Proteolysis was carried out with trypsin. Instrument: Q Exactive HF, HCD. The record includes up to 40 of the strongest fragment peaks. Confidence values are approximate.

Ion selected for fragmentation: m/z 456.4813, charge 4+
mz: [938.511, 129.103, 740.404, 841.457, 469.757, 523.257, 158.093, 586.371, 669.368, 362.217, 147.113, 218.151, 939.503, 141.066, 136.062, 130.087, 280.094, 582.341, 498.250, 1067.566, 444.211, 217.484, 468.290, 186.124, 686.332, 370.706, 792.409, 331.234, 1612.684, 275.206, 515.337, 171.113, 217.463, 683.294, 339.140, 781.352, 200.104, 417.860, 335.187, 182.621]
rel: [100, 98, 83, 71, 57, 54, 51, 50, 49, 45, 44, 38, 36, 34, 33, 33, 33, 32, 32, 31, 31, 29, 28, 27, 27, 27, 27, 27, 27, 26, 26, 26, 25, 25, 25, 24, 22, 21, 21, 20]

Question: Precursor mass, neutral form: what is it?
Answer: Mass (neutral) 1821.896 Da, computed as (m/z − 1.00728) × 4.

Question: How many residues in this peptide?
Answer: Peptide length = 17 residues.

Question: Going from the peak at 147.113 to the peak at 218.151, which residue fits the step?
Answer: A residue mass of 71.037, that of alanine (A), matches the observed gap of 71.038.

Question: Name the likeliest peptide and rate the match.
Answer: NAQQEGKEPTASNHLAK
Conf.: firm
Close rivals: none

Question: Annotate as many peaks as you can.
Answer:
- y1, 147.11
- y2, 218.15
- y3, 331.23
- y4, 468.29
- y5, 582.34
- y6, 669.37
- y6 2+, 335.19
- y7, 740.40
- y7 2+, 370.71
- y8, 841.46
- y9, 938.51
- y9 2+, 469.76
- y1-H2O, 129.10
- y1-NH3, 130.09
- a2, 158.09
- int(GK), 186.12
- int(AQ), 200.10
- int(SNH), 339.14
- int(EGKE), 444.21

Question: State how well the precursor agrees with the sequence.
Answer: m/z calculated: 456.4815. Resulting error: -0.5 ppm.

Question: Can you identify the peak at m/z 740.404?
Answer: Assignment for m/z 740.404: y7, i.e. the last 7 residues (ASNHLAK), charge 1+.

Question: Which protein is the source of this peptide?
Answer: Thioredoxin (trxA, D8DTT2), residues 21 to 37.

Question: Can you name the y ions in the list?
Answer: y1, y2, y3, y4, y5, y6, y7, y8 and y9.